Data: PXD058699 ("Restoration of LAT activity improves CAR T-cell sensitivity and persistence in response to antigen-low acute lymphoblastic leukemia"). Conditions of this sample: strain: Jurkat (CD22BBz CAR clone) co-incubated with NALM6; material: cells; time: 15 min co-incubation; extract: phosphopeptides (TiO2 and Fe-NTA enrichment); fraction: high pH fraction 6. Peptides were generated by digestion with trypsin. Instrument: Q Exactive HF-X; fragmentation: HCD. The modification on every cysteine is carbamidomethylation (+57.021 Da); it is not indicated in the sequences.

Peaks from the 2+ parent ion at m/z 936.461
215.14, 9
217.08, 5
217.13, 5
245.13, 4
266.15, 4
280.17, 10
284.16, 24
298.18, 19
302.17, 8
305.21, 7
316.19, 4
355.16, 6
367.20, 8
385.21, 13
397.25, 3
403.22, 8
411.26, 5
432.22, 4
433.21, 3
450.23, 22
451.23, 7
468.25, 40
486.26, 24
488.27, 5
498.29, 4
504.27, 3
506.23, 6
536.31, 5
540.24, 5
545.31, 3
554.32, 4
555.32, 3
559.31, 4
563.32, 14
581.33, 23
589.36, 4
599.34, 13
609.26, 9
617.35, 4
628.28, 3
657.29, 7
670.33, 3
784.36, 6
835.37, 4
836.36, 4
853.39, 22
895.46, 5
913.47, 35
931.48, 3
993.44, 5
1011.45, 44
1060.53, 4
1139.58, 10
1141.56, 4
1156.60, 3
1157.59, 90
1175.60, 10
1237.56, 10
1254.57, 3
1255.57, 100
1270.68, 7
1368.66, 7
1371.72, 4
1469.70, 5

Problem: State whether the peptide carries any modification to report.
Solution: Yes; phosphorylation on S15 and a SILAC label on K18.

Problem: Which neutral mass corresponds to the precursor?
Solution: The expression (m/z − 1.00728) × 2 evaluates to 1870.907 Da.

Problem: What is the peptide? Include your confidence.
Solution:
- STLTTLPFPGAEANS[Phospho]PGK[Label:2H(4)] 99%

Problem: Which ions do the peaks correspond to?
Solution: 215.14 [TL internal] | 217.13 [PF-CO internal] | 245.13 [PF internal] | 284.16 [b3-H2O+] | 298.18 [TLT-H2O internal] | 302.17 [b3+] | 305.21 [y3+] | 316.19 [TLT internal] | 355.16 [PGAE internal] | 385.21 [b4-H2O+] | 403.22 [b4+] | 486.26 [b5-H2O+] | 488.27 [y5-H3PO4+] | 504.27 [b5+] | 506.23 [y10++] | 540.24 [PGAEAN internal] | 559.31 [y6-H3PO4+] | 589.36 [a6+] | 599.34 [b6-H2O+] | 617.35 [b6+] | 628.28 [y12++] | 657.29 [y6+] | 913.47 [y10-H3PO4+] | 993.44 [y10-H2O+] | 1011.45 [y10+] | 1060.53 [y11-H3PO4+] | 1157.59 [y12-H3PO4+] | 1237.56 [y12-H2O+] | 1255.57 [y12+] | 1270.68 [y13-H3PO4+] | 1368.66 [y13+] | 1371.72 [y14-H3PO4+] | 1469.70 [y14+]

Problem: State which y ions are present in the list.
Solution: y3, y6, y10, y12, y13 and y14.

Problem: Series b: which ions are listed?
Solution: b3, b4, b5 and b6.

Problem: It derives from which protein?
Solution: Macrophage immunometabolism regulator (MACIR, Q96GV9), residues 11 to 28.

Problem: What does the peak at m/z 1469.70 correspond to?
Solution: m/z 1469.70 corresponds to y14+, i.e. the last 14 residues (TLPFPGAEANSPGK), charge 1+.